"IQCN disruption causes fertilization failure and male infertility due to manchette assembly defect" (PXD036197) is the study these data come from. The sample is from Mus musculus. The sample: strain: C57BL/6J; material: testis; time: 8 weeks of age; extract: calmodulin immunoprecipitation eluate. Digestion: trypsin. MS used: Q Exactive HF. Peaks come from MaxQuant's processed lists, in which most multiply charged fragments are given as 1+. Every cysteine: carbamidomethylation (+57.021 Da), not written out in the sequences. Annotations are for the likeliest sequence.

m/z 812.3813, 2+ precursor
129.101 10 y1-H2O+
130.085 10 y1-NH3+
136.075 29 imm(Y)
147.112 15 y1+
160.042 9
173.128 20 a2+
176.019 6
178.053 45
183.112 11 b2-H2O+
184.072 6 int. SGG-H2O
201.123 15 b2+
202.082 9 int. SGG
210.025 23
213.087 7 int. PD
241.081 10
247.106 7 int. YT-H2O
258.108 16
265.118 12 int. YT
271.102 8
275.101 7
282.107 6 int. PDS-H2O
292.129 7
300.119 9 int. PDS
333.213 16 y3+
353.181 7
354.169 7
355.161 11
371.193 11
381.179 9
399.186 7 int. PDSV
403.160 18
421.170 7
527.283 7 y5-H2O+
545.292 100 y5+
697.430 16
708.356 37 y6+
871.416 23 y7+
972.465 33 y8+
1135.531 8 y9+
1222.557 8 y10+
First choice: ISSGGSYTYYPDSVK
Confidence: confident
Next best: none
PTMs: none | Chemical formula: C73H106N16O26 | Precursor error: +1.0 ppm | Share of listed intensity explained: 65% | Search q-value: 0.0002 | Precursor neutral mass: 1622.748 Da | Termini: one end was not made by the enzyme | Residues the ladder does not order: I1-S2, S3-G5, P11-D12, S13-V14